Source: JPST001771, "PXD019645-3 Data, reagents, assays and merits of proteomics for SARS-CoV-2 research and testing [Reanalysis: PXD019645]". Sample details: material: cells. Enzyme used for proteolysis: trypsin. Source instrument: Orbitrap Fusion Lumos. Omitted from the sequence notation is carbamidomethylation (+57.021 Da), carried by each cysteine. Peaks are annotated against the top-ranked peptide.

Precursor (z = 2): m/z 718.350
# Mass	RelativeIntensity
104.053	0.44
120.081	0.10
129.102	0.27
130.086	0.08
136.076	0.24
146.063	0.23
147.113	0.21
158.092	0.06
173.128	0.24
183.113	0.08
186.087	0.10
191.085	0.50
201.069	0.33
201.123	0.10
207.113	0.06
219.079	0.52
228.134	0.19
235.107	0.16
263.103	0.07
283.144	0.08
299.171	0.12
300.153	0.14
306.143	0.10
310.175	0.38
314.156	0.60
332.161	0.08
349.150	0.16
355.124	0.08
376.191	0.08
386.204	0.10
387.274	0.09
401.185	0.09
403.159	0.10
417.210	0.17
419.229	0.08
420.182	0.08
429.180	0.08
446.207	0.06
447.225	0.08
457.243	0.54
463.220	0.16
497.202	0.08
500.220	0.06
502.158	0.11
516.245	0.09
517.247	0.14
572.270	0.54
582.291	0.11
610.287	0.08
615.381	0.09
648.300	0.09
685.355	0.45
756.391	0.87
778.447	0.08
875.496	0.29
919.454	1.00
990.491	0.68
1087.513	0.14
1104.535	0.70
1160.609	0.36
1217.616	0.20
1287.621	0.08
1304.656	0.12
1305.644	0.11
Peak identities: y_7+ at 919.454 | y_6+ at 756.391 | y_9+ at 1104.535 | y_8+ at 990.491 | b_3-H2O+ at 314.156 | y_4+ at 572.270 | y_3+ at 457.243 | b_2+ at 219.079 | a_2+ at 191.085 | y_5+ at 685.355 | imm(M) at 104.053 | y_2+ at 310.175 | b_2-H2O+ at 201.069 | y_1-H2O+ at 129.102 | imm(Y) at 136.076 | int(SL-CO) at 173.128 | y_1+ at 147.113 | y_10+ at 1217.616 | int(LN) at 228.134 | int(YALD) at 463.220 | int(NAY) at 349.150 | int(AY) at 235.107 | y_9-NH3+ at 1087.513 | b_5+ at 517.247 | int(ALD) at 300.153 | y_11+ at 1304.656 | int(LNA) at 299.171 | int(SLNA) at 386.204 | int(AYA) at 306.143 | int(NA) at 186.087 | int(SL) at 201.123 | imm(F) at 120.081 | b_3+ at 332.161 | int(ALDF) at 447.225 | y_11-NH3+ at 1287.621 | int(SL-H2O) at 183.113 | b_4-NH3+ at 429.180 | y_1-NH3+ at 130.086 | int(AYAL) at 419.229 | int(DF) at 263.103 | int(AY-CO) at 207.113 | b_5-NH3+ at 500.220 | b_4+ at 446.207 | int(NA-CO) at 158.092
Top candidate: MSLNAYALDFYK
Chance of being right: 99%
Runners-up: nothing close
Modifications: none; Elemental formula: C67H98N14O19S; Share of listed intensity explained: 82%; Bonds covered: 11 of 11; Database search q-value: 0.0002; Neutral mass: 1434.685 Da; Order taken from the database: none